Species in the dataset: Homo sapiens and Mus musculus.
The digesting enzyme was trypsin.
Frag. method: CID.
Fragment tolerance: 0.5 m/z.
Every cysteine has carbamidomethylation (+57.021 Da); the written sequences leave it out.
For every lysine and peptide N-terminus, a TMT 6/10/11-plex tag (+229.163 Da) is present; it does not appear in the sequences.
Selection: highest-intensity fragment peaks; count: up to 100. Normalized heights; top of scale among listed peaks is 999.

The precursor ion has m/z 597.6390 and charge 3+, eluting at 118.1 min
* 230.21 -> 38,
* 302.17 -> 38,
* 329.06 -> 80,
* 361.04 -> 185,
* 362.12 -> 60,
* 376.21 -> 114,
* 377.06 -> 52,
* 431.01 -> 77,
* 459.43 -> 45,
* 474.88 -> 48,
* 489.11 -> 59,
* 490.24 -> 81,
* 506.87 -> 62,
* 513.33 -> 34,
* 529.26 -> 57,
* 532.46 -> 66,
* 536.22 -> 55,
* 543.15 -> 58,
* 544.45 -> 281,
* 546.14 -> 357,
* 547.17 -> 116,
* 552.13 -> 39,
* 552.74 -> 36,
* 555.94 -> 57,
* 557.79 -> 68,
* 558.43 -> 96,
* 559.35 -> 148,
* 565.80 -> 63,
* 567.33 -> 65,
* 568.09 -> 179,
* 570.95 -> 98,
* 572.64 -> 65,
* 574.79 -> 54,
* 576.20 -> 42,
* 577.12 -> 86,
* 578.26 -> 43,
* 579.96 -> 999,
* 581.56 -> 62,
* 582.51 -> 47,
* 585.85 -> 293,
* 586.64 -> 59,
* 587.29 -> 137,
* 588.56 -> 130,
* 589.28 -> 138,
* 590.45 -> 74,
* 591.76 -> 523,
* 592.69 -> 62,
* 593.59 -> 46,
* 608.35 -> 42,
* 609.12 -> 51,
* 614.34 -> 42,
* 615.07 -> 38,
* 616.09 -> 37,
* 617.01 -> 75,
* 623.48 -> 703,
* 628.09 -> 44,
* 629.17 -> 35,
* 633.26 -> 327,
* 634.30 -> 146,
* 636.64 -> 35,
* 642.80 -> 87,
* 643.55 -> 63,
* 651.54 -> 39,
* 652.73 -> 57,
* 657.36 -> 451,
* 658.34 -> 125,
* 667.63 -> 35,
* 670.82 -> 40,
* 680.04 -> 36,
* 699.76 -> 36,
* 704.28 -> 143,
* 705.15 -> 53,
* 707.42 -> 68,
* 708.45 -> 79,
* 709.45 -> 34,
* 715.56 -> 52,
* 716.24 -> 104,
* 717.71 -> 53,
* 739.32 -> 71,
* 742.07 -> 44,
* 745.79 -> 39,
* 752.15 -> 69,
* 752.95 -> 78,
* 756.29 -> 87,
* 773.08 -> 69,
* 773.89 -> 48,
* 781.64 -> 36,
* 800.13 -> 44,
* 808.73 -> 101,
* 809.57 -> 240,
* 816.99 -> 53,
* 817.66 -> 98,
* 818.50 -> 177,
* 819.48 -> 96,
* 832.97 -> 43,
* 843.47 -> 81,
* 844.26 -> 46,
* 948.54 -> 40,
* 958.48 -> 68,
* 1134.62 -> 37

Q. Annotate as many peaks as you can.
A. 361.04 is y2, 489.11 is y3, 546.14 is y4, 633.26 is y5, 704.28 is y6, 568.09 is y9 2+, 558.43 is b3, 657.36 is b4, 843.47 is b5, 958.48 is b6, 544.45 is b7 2+, 579.96 is b8 2+, 623.48 is b9 2+, 716.24 is b11 2+, 808.73 is b12 2+, 570.95 is b8-H2O 2+, 642.80 is b10-H2O 2+, 591.76 is prec-H2O 3+, 362.12 is y2 M+1, 547.17 is y4 M+1, 634.30 is y5 M+1, 658.34 is b4 M+1, 705.15 is y6 M+1

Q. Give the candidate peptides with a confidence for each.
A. TNLVWDEASGQWR
Reliability: 99%

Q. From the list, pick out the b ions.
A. b3, b4, b5, b6, b7, b8, b9, b11 and b12.

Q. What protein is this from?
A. Ribosome biogenesis regulatory protein homolog (Rrs1, Q9CYH6, Mus musculus), residues 129 to 141.

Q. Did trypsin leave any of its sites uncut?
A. No site was missed.

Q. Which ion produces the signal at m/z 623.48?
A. m/z 623.48 corresponds to b9 2+, i.e. the first 9 residues (TNLVWDEAS), charge 2+.